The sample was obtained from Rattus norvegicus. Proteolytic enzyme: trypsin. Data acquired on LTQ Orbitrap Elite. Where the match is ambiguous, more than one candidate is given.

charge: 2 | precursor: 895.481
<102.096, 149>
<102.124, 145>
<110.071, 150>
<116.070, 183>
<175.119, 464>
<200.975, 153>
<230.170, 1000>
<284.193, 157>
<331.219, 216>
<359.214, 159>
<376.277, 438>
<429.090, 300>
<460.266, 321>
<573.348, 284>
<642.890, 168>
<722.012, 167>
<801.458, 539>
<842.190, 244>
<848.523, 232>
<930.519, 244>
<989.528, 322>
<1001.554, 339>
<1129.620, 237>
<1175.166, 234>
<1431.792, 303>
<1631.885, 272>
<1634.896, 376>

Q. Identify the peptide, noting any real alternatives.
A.
1. (tmt)-ETLLDEAQPLFER - 99%

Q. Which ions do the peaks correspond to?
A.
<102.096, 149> unknown
<102.124, 145> unknown
<110.071, 150> unknown
<116.070, 183> unknown
<175.119, 464> y1
<200.975, 153> unknown
<230.170, 1000> intact tag
<284.193, 157> unknown
<331.219, 216> a1
<359.214, 159> b1
<376.277, 438> unknown
<429.090, 300> unknown
<460.266, 321> b2
<573.348, 284> b3
<642.890, 168> unknown
<722.012, 167> unknown
<801.458, 539> b5
<842.190, 244> unknown
<848.523, 232> unknown
<930.519, 244> unknown
<989.528, 322> unknown
<1001.554, 339> b7
<1129.620, 237> unknown
<1175.166, 234> unknown
<1431.792, 303> unknown
<1631.885, 272> unknown
<1634.896, 376> unknown